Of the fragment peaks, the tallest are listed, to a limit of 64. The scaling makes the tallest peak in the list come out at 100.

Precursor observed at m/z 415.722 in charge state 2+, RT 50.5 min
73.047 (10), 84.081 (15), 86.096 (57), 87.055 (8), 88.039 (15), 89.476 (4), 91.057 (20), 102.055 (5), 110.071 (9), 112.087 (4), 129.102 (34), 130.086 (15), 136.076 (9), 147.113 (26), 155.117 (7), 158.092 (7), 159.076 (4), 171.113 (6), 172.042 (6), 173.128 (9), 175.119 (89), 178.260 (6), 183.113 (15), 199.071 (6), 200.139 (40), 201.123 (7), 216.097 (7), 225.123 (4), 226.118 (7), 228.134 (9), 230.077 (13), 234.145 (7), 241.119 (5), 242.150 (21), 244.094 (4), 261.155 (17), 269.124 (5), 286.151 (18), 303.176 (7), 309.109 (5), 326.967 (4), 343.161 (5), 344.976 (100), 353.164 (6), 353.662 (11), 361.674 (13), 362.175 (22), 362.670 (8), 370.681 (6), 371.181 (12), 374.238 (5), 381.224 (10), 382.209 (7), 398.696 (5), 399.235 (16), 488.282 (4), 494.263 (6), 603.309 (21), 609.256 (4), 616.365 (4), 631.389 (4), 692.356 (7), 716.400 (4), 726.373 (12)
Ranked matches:
1. NLDNINK	very strong
PTMs: none; Elemental formula: C34H59N11O13; Theoretical neutral mass: 829.4294 Da; Backbone bonds with an ion: 6 of 6; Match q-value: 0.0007
Annotated peaks:
ion	m/z
y1	147.113
y2	261.155
y3	374.238
y4	488.282
y5	603.309
y6	716.400
b2	228.134
b3	343.161
y1-H2O	129.102
y1-NH3	130.086
a1	87.055
a2	200.139
imm K-NH3	84.081
imm L/I	86.096
imm D	88.039

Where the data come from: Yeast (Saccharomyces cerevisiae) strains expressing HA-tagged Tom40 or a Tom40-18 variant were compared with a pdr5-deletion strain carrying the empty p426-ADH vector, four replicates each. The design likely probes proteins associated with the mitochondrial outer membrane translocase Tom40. Sample details: organism: Saccharomyces cerevisiae. Digestion enzyme: trypsin. Note that fragmentation was by HCD.